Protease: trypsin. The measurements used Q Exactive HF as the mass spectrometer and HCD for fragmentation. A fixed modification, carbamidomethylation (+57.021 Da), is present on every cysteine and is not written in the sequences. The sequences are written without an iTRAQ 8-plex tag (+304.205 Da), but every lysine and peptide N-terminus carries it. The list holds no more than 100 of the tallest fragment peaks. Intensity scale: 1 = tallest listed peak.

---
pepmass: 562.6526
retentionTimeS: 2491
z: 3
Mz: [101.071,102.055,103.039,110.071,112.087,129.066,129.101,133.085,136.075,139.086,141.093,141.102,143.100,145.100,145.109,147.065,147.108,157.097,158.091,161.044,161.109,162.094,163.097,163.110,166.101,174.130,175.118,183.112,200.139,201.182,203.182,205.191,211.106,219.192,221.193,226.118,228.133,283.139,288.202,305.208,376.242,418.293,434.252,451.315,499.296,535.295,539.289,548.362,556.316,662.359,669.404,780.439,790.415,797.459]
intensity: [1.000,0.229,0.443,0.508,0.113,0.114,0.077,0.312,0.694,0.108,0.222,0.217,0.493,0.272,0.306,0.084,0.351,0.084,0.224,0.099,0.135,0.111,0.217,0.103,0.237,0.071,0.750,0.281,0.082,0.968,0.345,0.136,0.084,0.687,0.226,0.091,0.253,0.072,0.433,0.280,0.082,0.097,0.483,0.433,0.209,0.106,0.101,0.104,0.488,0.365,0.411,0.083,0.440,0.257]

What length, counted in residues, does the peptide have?
The peptide has 12 residues.

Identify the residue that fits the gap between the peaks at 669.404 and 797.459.
The gap is 128.055, which matches glutamine (Q), residue mass 128.059.

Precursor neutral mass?
1684.936 Da, which is the difference m/z − 1.00728 multiplied by 3.

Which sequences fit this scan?
#1 EEVQVQLGPQVR | secure

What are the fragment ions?
immonium Q (101.071), immonium E (102.055), immonium R-NH3 (112.087), y1-NH3 (158.091), y1 (175.118), internal GPQ (283.139), intact tag (305.208), b1 (434.252), y4 (499.296), a2 (535.295), y5-NH3 (539.289), y5 (556.316), b3 (662.359), y6 (669.404), y7-NH3 (780.439), b4 (790.415), y7 (797.459)

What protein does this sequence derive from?
Small ribosomal subunit protein uS11A (RpS14a, C0HKA0), residues 11 to 22.